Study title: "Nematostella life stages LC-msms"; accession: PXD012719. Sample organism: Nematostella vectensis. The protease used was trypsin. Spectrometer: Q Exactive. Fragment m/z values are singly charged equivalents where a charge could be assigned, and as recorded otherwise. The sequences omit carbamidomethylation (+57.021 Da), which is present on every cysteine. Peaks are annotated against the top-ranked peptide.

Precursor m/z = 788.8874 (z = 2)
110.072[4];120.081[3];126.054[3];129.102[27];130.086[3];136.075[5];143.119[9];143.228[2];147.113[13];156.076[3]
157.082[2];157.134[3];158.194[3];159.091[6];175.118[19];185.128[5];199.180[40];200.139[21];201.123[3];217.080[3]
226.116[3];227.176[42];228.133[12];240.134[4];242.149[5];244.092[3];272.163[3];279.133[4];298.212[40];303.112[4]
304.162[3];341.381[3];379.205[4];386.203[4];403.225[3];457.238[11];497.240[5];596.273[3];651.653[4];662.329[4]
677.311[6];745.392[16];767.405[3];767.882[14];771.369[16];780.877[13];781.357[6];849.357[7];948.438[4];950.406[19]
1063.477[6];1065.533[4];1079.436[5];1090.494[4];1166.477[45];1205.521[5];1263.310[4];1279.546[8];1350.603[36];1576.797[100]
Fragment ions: 147.113 is y1 +K; 677.311 is y6; 849.357 is y8 +GD; 950.406 is y9 +T; 1079.436 is y10 +E; 1166.477 is y11 +S; 1279.546 is y12 +L; 1350.603 is y13 +A; 227.176 is b2 +LI; 298.212 is b3 +A; 129.102 is y1-H2O; 130.086 is y1-NH3; 199.180 is a2
Sequences that fit:
1. LIALSETGDESANEK (confidence 99%)
Mods: none
Elemental formula: C65H109N17O28
Mass error: -1.6 ppm
Matched intensity: 44%
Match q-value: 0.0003